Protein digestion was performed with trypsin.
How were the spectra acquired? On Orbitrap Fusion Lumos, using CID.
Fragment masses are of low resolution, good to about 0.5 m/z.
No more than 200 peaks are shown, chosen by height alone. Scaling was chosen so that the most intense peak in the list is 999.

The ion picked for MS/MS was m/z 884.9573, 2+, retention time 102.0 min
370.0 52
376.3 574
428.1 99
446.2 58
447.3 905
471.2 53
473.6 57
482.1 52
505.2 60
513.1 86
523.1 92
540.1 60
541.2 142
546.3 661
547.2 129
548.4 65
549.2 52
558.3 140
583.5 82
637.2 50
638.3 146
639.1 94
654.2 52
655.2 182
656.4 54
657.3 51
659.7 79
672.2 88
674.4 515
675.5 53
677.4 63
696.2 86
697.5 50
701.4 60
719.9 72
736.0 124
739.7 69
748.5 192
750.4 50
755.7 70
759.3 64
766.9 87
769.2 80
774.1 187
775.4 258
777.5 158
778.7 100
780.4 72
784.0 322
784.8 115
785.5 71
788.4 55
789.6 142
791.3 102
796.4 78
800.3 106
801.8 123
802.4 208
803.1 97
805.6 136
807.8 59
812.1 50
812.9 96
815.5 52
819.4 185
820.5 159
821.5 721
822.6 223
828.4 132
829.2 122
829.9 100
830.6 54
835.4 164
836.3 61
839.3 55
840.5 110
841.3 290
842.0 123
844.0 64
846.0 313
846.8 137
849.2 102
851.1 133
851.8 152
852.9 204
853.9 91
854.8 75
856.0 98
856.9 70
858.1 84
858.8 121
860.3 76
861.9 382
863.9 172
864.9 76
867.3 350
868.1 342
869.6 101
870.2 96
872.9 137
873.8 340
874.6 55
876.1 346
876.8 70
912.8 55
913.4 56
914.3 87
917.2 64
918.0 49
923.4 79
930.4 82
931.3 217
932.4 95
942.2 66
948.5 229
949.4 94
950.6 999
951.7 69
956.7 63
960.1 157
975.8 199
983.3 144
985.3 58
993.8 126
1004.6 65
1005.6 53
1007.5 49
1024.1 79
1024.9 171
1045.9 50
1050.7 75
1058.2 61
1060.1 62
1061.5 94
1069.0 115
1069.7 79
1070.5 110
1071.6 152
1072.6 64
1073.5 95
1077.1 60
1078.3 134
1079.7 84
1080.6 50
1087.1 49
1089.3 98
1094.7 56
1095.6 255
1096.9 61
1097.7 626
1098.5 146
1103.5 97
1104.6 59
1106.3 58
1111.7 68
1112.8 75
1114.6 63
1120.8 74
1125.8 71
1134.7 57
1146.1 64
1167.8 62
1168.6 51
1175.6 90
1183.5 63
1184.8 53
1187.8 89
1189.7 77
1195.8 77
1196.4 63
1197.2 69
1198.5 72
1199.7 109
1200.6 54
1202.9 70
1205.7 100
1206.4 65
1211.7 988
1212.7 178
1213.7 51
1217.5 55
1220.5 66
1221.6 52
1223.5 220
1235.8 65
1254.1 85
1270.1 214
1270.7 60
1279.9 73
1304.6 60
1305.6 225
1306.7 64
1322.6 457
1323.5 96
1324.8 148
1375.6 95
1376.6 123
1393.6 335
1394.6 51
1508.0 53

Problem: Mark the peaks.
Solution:
* 376.3 = y1+ +K(tmt)
* 447.3 = y2+ +A
* 546.3 = y3+ +V
* 674.4 = y4+ +Q
* 821.5 = y5+ +F
* 950.6 = y6+ +E
* 1097.7 = y7+ +F
* 1211.7 = y8+ +N
* 1324.8 = y9+ +L
* 748.5 = y11++ +GN
* 784.0 = y12++ +A
* 558.3 = b6+
* 819.4 = b8+ +NF
* 948.5 = b9+ +E
* 1095.6 = b10+ +F
* 1223.5 = b11+ +Q
* 1322.6 = b12+ +V
* 1393.6 = b13+ +A
* 428.1 = b5-NH3+
* 541.2 = b6-NH3+
* 655.2 = b7-NH3+
* 930.4 = b9-H2O+
* 931.3 = b9-NH3+
* 1304.6 = b12-H2O+
* 1305.6 = b12-NH3+
* 1375.6 = b13-H2O+
* 1376.6 = b13-NH3+
* 876.1 = parent-H2O++
* 547.2 = y3+ iso1
* 675.5 = y4+ iso1
* 822.6 = y5+ iso1
* 932.4 = b9-NH3+ iso1
* 949.4 = b9+ iso1
* 951.7 = y6+ iso1
* 1212.7 = y8+ iso1
* 1323.5 = b12+ iso1
* 1394.6 = b13+ iso1

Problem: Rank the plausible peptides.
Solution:
1. SDAGNLNFEFQVAK(tmt), 99%